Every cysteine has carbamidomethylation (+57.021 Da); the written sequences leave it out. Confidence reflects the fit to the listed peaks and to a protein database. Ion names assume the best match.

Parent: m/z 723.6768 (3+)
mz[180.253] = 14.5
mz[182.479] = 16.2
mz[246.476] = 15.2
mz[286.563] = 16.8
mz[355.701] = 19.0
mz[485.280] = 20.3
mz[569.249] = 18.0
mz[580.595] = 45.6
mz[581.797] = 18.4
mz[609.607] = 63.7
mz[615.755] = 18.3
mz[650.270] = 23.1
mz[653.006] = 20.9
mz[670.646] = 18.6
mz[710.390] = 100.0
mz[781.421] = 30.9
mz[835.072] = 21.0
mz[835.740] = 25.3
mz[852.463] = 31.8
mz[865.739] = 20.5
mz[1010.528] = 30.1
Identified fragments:
y7^2+	355.701
y5	485.280
b13-H2O^2+	650.270
y7	710.390
y8	781.421
y9	852.463
y11	1010.528
Candidate peptides:
1. M[Oxidation]SHPSGPYSQASAAAPQPAAAR, probability 60%
Measured neutral mass: 2168.009 Da

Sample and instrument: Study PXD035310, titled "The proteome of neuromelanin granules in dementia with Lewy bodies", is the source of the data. The origin of the sample is Homo sapiens. Proteolytic enzyme: trypsin. The instrument was Orbitrap Fusion Lumos, and the fragmentation method was HCD.